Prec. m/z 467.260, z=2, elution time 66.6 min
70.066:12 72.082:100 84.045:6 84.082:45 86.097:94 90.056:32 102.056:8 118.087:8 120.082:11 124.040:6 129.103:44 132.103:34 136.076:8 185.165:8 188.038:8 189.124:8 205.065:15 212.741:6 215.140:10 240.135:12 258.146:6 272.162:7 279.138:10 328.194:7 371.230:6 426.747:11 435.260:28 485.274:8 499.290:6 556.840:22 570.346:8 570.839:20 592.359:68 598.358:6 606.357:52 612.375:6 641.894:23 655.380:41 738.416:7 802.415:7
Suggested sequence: KELGGLGM(+15.99)L [99%]
Mods: oxidation on M8
Formula: C40H72N10O13S
Explained intensity: 43%
Bond coverage: 6 of 8
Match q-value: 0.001
Protein match: Pre-mRNA-processing-splicing factor 8 (PRPF8, Q6P2Q9)
Protein positions: 1320-1328
Observed mass: 932.505 Da
Matched peaks: 84.045 = imm E-H2O | 84.082 = imm K-NH3 | 86.097 = imm L/I | 102.056 = imm E | 132.103 = y1 | 215.140 = y2-CH4SO | 240.135 = b2-H2O | 258.146 = b2 | 272.162 = y3-CH4SO | 279.138 = y2 | 328.194 = b7(2+) | 371.230 = b3 | 435.260 = p-CH4SO(2+) | 485.274 = b5 | 499.290 = y6-CH4SO | 598.358 = b6 | 612.375 = y7-CH4SO | 655.380 = b7 | 738.416 = b8-CH4SO | 802.415 = b8

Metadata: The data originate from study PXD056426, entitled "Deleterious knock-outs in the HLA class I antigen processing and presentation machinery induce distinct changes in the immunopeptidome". The sample was taken from Homo sapiens. No protease was added before measurement. Recorded with HCD fragmentation (instrument: Q Exactive HF).